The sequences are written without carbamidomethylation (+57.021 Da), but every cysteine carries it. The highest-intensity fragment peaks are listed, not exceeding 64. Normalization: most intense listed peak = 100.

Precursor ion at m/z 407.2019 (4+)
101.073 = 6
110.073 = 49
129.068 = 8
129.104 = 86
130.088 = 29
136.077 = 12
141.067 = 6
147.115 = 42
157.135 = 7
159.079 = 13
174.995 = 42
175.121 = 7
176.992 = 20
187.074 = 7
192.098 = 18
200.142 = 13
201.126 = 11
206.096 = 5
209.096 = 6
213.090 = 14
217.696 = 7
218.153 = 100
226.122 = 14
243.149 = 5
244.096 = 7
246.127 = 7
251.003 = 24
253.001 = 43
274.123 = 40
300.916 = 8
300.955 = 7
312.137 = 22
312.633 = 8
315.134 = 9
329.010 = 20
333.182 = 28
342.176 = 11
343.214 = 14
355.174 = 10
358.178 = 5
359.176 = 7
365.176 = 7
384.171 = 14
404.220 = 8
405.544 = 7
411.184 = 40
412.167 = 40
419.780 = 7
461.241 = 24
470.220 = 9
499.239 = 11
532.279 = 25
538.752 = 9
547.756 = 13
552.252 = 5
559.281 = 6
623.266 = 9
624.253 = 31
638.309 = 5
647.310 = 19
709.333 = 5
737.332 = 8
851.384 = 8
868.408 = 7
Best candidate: [Gln->pyro-Glu]-QYHPDINKDAGADAK - 99%
Modified residues: cyclisation to pyroglutamate on the N-terminus; Formula: C70H104N20O25; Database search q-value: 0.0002; Species: Brochothrix thermosphacta; Precursor neutral mass: 1624.778 Da
Ion assignments: 101.073 Q immonium, 110.073 H immonium, 129.068 int. AG, 129.104 y1-H2O, 130.088 y1-NH3, 136.077 Y immonium, 147.115 y1, 159.079 int. DA-CO, 187.074 int. DA, 200.142 y2-H2O, 201.126 y2-NH3, 213.090 int. PD, 218.153 y2, 243.149 int. NK, 244.096 int. DAG, 312.633 b5²⁺, 315.134 int. DAGA, 333.182 y3, 358.178 int. NKD, 384.171 a3, 404.220 y4, 405.544 y12³⁺, 412.167 b3, 461.241 y5, 470.220 b13³⁺, 532.279 y6, 538.752 b9-H2O²⁺, 547.756 b9²⁺, 559.281 y11²⁺, 624.253 b5, 647.310 y7, 737.332 b6, 851.384 b7

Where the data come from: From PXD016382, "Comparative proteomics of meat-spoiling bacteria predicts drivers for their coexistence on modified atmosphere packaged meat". Conditions of this sample: material: bacterial cells; medium: meat simulation medium; time: exponential growth phase. Cleavage enzyme: trypsin. For these measurements the instrument was Q Exactive HF-X and fragmentation was done by HCD.